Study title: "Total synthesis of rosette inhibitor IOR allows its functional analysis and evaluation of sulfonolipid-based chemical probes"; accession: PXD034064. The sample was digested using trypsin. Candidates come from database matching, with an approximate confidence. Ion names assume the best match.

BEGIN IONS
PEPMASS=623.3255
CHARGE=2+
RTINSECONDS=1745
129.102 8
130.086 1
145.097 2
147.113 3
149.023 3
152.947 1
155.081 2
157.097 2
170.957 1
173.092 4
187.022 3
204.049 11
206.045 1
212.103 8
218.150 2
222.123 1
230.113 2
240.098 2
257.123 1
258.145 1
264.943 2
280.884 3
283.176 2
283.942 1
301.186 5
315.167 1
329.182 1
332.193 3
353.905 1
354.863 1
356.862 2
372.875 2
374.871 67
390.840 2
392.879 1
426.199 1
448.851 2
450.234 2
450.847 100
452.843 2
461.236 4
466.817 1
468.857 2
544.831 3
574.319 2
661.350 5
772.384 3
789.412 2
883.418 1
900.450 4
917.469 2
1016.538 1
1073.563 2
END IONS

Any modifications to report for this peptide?
None to report.

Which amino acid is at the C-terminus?
Lysine (K)

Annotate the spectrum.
[(212.103, "b3-H2O"), (129.102, "y1-H2O"), (661.350, "y6"), (301.186, "a4"), (173.092, "b2"), (900.450, "y8-NH3"), (461.236, "y4"), (332.193, "y3"), (147.113, "y1"), (772.384, "y7-NH3"), (145.097, "a2"), (789.412, "y7"), (917.469, "y8"), (230.113, "b3"), (155.081, "b2-H2O"), (218.150, "y2"), (574.319, "y5"), (1073.563, "y10"), (450.234, "y8-H2O(2+)"), (315.167, "y3-NH3"), (329.182, "b4"), (130.086, "y1-NH3"), (1016.538, "y9")]

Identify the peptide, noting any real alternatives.
ATGVQQSIENAK 99%

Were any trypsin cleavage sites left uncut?
No.

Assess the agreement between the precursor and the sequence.
Calculated m/z 623.3253 implies an error of +0.3 ppm.